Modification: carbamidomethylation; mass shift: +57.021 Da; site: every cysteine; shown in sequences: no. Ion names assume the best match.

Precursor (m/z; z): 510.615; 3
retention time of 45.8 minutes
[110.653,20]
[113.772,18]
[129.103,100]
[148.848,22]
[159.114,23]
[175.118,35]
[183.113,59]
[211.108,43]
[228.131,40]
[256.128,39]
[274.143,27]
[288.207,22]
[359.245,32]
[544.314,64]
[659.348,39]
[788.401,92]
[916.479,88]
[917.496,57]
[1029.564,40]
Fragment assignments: 175.118 y1 | 288.207 y2 | 359.245 y3 | 544.314 y5 | 659.348 y6 | 788.401 y7 | 916.479 y8 | 1029.564 y9 | 228.131 b2 | 211.108 b2-NH3
Top hit: LNSSVIKEDNAAIR
Chance of being right: 99%
Formula: C64H112N20O23
Intensity explained: 58%
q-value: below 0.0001
Observed mass: 1528.823 Da
Order not shown by the fragments: L1-N2, S3-V5, N10-A11

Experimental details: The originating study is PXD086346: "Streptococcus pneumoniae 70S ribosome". Derived from Streptococcus pneumoniae TIGR4. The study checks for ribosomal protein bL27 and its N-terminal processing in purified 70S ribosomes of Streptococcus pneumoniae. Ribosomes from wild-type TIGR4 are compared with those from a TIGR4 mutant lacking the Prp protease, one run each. The proteins underwent trypsin digestion. The data come from Q Exactive HF.